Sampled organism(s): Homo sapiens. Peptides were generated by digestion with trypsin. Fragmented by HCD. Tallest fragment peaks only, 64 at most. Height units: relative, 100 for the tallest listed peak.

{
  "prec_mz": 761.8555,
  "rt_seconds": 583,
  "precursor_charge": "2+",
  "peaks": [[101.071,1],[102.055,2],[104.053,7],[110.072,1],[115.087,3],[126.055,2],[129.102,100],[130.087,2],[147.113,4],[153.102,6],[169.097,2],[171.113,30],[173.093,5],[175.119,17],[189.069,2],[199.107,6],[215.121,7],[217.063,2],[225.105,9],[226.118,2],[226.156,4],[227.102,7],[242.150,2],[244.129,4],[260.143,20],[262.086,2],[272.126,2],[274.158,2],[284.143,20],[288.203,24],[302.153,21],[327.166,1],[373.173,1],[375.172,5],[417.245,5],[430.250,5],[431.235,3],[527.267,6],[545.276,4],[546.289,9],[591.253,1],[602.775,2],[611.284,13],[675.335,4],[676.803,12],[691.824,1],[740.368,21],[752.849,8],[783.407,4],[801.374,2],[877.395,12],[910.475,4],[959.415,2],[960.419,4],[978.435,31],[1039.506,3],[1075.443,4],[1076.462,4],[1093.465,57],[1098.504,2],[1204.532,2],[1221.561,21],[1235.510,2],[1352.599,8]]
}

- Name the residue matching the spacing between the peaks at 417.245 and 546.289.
  The residue matching the gap of 129.044 is glutamate (E), residue mass 129.043.

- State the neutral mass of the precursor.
  Neutral mass = 2 × (m/z − 1.00728) = 1521.696 Da.

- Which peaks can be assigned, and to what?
  y1: 175.119
y2: 288.203
y3: 417.245
y4: 546.289
y5: 675.335
y7: 877.395
y8: 978.435
y9: 1093.465
y10: 1221.561
y10^2+: 611.284
y11: 1352.599
y11^2+: 676.803
b1: 171.113
b2: 302.153
b3: 430.250
b4: 545.276
b10: 1235.510
y6-NH3^2+: 373.173
y8-H2O: 960.419
y10-NH3: 1204.532
y10-NH3^2+: 602.775
b2-H2O: 284.143
b4-H2O: 527.267
b8-H2O: 959.415
a2: 274.158
precursor-H2O^2+: 752.849
internal KD: 244.129
internal MK: 260.143
internal MKD: 375.172
immonium E: 102.055
immonium M: 104.053

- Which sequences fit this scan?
  [Acetyl]-KMKDTDSEEEIR, probability 99%

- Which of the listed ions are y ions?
  y1, y2, y3, y4, y5, y7, y8, y9, y10 and y11.

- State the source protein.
  Calmodulin-1 (CALM1, P0DP23), residues 76 to 87; the same sequence is also encoded elsewhere (other genes: 2).

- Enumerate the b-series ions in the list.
  b1, b2, b3, b4 and b10.

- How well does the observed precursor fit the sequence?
  The mass error is -1.1 ppm, as the calculated m/z is 761.8563.